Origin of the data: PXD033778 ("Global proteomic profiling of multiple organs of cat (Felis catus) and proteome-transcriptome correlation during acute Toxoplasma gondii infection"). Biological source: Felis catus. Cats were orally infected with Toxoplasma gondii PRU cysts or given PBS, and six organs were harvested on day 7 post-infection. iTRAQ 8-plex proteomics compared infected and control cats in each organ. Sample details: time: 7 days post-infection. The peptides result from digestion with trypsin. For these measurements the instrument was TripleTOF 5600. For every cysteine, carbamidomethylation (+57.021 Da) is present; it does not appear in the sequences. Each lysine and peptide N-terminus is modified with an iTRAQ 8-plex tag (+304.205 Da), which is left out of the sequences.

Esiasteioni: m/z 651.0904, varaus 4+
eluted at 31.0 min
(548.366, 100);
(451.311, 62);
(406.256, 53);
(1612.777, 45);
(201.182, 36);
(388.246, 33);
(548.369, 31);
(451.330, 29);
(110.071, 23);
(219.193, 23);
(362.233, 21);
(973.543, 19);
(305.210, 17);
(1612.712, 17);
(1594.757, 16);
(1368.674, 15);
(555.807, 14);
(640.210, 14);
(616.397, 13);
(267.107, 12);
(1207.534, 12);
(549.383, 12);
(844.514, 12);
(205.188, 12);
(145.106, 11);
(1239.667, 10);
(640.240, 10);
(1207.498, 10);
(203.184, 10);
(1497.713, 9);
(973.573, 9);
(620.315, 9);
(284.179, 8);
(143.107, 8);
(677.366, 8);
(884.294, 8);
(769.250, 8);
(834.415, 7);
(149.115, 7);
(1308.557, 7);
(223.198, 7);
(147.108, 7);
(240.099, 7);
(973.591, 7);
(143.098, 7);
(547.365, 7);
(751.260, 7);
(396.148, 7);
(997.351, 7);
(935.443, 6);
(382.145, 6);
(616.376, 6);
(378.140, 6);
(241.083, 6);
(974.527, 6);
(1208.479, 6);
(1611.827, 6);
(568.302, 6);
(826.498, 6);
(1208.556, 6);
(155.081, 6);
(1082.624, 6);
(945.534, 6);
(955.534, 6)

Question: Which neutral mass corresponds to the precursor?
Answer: 2600.332 Da, the result of (m/z minus 1.00728) times 4.

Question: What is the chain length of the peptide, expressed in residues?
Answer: Residues: 17.

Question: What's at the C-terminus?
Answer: Lysine, K.

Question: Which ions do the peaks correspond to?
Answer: y1 = 451.311, y2 = 548.369, b1 = 406.256, b3 = 616.397, b5 = 844.514, b6 = 973.543, b7++ = 555.807, b8 = 1239.667, b9 = 1368.674, b10 = 1497.713, b11 = 1612.777, b5-H2O = 826.498, b6-H2O = 955.534, b11-H2O = 1594.757, internal-EHE-H2O = 378.140, internal-EHE = 396.148, imm(H) = 110.071, cleaved tag = 305.210

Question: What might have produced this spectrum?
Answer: TPLLDEHEEEDLEQAPK 99%

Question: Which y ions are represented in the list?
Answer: y1 and y2.